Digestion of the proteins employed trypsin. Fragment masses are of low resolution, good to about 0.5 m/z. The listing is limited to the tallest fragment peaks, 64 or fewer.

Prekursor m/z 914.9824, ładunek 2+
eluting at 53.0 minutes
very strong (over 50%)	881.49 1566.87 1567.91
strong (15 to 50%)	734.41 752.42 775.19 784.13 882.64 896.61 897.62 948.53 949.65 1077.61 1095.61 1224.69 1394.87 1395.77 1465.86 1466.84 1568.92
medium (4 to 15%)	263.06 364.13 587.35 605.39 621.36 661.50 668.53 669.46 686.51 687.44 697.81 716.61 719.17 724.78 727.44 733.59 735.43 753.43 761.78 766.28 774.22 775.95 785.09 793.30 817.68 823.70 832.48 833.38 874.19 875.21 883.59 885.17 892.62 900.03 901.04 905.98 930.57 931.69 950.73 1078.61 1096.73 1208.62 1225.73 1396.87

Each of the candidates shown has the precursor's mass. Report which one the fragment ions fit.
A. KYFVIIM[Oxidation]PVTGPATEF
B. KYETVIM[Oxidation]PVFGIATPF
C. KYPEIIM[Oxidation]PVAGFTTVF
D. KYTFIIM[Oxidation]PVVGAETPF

B fits best. b and y ions that find a matching peak: 3 for A, 19 for B, 1 for C and 11 for D.

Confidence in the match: almost certain, 99%
Peak assignments: 263.06 [y2], 364.13 [y3], 587.35 [y6-H2O], 605.39 [y6], 621.36 [b5], 733.59 [b13 2+], 734.41 [b6], 735.43 [b6 isotope], 752.42 [y7], 753.43 [y7 isotope], 775.19 [b14-H2O 2+], 784.13 [b14 2+], 832.48 [b15 2+], 833.38 [y8-H2O], 881.49 [b7], 882.64 [b7 isotope], 905.98 [precursor-H2O 2+], 930.57 [y9-H2O], 948.53 [y9], 949.65 [y9 isotope], 1077.61 [b9], 1078.61 [b9 isotope], 1095.61 [y10], 1096.73 [y10 isotope], 1208.62 [y11], 1224.69 [b10], 1225.73 [b10 isotope], 1394.87 [b12], 1395.77 [b12 isotope], 1465.86 [b13], 1466.84 [b13 isotope], 1566.87 [b14], 1567.91 [b14 isotope]